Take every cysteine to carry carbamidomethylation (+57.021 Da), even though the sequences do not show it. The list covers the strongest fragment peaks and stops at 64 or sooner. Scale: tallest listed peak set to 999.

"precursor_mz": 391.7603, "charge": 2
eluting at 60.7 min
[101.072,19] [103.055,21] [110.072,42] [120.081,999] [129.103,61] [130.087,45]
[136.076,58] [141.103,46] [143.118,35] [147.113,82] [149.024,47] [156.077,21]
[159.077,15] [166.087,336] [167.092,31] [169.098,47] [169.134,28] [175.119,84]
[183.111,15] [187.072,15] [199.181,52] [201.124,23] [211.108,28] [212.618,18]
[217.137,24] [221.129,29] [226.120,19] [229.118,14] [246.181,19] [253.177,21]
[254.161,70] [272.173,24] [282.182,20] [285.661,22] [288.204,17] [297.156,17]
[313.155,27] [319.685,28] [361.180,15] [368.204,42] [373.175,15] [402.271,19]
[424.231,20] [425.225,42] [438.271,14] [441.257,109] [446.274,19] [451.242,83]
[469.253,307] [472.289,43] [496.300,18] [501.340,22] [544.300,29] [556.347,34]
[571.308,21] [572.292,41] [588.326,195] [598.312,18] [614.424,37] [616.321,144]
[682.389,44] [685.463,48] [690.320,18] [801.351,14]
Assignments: y1 147.113, y2 246.181, y4 402.271, y5 501.340, y6 614.424, y7 685.463, b2 169.098, b3 282.182, b5 438.271, y1-H2O 129.103, y1-NH3 130.087, a2 141.103
Possible sequences: {"PALVGVVK": "90%"}
Mods: none
Molecular formula: C37H67N9O9
Theoretical neutral mass: 781.5062 Da
Mass error: -0.2 ppm
Share of listed intensity explained: 12%
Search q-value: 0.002
Measured neutral mass: 781.506 Da

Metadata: Sampled organism(s): Homo sapiens. Recorded for this sample: run type: pooled QC; method: Q Exactive HF-X, label-free data-dependent acquisition, unfractionated. enzyme=trypsin. Ion dissociation was performed by HCD.